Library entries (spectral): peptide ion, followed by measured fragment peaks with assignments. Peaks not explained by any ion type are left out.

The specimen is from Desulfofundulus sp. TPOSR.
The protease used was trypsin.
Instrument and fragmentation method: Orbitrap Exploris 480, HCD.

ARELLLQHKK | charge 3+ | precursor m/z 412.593
110.0717;35% [imm. H],
129.1029;35% [y1-H2O],
130.0867;13% [y1-NH3],
147.1133;20% [y1],
357.1894;22% [b3],
406.5906;13% [precursor-H2O+++],
406.9200;15% [precursor-NH3+++],
442.2798;17% [a4],
470.2740;83% [b4],
522.3178;14% [y4-H2O],
523.2998;29% [y4-NH3],
540.3275;22% [y4],
555.3640;22% [a5],
583.3584;100% [b5],
653.4128;26% [y5],
696.4423;27% [b6],
824.5014;19% [b7]
How sure: 99%

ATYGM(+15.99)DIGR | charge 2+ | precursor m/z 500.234
136.0762;100% [imm. Y],
145.0975;27% [a2],
173.0927;30% [b2],
175.1197;42% [y1],
232.1407;12% [y2],
345.2260;20% [y3],
414.1899;19% [y7++],
460.2516;19% [y4],
600.3109;47% [y6-CH4SO],
607.2905;17% [y5],
664.3099;82% [y6],
763.3761;40% [y7-CH4SO],
827.3707;38% [y7]
How sure: 99%